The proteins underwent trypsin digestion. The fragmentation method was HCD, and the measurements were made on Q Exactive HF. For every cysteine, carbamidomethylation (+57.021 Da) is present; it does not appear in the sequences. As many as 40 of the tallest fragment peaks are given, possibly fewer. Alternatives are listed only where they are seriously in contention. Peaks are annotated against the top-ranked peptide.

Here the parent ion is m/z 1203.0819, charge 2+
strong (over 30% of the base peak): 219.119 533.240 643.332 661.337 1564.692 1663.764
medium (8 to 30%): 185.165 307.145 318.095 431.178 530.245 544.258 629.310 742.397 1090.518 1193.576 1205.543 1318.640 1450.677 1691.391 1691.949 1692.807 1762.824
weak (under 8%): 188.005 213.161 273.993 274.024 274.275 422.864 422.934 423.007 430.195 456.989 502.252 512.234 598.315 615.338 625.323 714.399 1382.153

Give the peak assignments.
307.145 = y2 +CK; 533.240 = y4 +PE; 661.337 = y5 +K; 1090.518 = y9; 1205.543 = y10 +D; 1318.640 = y11 +I; 1564.692 = y13 +DM; 1663.764 = y14 +V; 1762.824 = y15 +V; 213.161 = b2 +LV; 530.245 = b5 +SDD; 643.332 = b6 +L; 742.397 = b7 +V; 512.234 = b5-H2O; 625.323 = b6-H2O; 185.165 = a2; 502.252 = a5; 615.338 = a6; 714.399 = a7; 318.095 = internal SDD; 430.195 = internal IDSN; 431.178 = internal SDDL

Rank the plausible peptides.
#1 LVSDDLVVDMIDSNLDKPECK (almost certain)

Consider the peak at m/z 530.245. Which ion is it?
You are looking at b5 at m/z 530.245, which corresponds to the first 5 residues (LVSDD), charge 1+.

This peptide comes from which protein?
Adenylate kinase 2 (Ak2, Q9U915), residues 76 to 96.